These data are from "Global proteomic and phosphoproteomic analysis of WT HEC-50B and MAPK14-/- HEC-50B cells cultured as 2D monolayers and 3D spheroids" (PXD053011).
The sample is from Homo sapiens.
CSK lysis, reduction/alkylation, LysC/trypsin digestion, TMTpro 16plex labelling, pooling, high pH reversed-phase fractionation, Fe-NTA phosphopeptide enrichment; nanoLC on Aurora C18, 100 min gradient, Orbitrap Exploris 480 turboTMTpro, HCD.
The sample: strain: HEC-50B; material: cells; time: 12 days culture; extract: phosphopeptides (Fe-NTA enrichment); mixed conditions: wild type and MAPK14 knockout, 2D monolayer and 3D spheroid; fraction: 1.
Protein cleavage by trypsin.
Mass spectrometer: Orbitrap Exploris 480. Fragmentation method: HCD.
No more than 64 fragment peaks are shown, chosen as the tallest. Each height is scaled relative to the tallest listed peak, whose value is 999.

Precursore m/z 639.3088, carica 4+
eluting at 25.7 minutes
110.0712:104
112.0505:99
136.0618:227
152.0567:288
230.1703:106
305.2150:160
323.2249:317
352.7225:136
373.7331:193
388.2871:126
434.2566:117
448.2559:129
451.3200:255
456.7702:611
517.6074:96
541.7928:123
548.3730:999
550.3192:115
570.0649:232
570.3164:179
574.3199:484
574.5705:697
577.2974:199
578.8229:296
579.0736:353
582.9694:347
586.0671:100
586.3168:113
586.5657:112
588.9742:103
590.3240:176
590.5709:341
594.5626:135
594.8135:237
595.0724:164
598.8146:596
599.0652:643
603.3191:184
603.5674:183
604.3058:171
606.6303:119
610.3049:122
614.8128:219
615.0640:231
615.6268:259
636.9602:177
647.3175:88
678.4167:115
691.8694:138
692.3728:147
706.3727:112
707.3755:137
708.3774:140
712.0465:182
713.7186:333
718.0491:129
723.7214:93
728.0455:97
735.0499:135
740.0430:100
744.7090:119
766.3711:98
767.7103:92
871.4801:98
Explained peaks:
- y1, 451.32
- y2, 548.37
- b1, 434.26
- b3²⁺, 373.73
- b8²⁺, 647.32
- b5-H3PO4²⁺, 456.77
- precursor-H3PO4⁴⁺, 614.81
- tag ion, 305.22
- precursor-H3PO4⁴⁺ iso1, 615.06
Rank 1: [+304.2071]-ERRPS[+79.9663]PGEM[+15.9949]RDQS[+79.9663]PK[+304.2071]
Confidence in the match: 0.90
Next best: none in contention
Mods: a TMTpro tag on the N-terminus, phosphorylation on S5, oxidation on M9, phosphorylation on S13 and a TMTpro tag on K15
Calculated monoisotopic mass: 2553.2057 Da
Intensity explained: 21%
Protein match: Phostensin (PPP1R18, Q6NYC8)
Location: 121-135
Organism: Homo sapiens
Neutral mass: 2553.206 Da